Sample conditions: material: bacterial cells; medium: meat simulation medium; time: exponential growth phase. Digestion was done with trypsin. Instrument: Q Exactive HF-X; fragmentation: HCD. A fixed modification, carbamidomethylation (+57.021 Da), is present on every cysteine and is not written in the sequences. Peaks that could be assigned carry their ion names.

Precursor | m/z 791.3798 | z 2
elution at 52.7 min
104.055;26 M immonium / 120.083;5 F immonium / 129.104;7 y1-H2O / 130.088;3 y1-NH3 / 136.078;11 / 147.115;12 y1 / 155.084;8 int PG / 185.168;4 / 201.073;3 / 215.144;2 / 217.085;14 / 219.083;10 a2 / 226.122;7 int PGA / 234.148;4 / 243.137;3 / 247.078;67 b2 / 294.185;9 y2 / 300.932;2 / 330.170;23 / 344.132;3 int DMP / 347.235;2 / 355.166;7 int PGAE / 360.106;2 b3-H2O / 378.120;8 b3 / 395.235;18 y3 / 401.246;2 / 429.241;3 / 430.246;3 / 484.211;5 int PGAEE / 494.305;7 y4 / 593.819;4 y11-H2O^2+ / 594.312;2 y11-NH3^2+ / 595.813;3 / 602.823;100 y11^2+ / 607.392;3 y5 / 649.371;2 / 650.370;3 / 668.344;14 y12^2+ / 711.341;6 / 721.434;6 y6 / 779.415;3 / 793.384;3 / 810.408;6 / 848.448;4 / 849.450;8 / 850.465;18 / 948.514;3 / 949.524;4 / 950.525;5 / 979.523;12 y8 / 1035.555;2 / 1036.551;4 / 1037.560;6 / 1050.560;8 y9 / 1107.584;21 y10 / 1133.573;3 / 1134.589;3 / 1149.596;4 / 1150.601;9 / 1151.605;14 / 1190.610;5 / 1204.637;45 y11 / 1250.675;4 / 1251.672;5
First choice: MDMPGAEENLVTFK
Probability correct: 99%
Other contenders: n/a
PTMs: none
Molecular formula: C68H108N16O23S2
Calculated monoisotopic mass: 1580.7215 Da
Precursor mass error: +14.9 ppm
Matched intensity: 67%
Bond coverage: 11 of 13
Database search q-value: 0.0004
Neutral mass: 1580.745 Da